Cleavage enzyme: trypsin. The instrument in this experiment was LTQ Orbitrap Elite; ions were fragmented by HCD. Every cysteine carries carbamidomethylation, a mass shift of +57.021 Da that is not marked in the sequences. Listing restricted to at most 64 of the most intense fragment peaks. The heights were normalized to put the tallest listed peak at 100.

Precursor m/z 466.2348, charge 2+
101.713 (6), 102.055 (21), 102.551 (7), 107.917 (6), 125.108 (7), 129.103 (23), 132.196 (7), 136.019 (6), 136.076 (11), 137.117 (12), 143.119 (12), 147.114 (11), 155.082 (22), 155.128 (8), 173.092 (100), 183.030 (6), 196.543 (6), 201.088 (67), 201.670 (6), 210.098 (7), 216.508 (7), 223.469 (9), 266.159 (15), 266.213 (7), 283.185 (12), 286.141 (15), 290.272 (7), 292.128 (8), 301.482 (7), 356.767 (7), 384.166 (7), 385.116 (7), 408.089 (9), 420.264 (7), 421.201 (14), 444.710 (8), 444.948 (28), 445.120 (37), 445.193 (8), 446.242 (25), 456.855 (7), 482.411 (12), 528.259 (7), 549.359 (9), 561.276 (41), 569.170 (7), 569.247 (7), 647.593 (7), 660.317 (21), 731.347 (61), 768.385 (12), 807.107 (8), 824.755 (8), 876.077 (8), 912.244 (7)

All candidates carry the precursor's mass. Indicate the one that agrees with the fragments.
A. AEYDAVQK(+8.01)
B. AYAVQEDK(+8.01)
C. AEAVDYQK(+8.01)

Answer: C

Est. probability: 99%
Fragment ions: 102.055: imm(E); 136.076: imm(Y); 137.117: y1-H2O; 155.128: y1; 173.092: a2; 201.088: b2; 266.159: y2-NH3; 283.185: y2; 286.141: internal AVD; 446.242: y3; 561.276: y4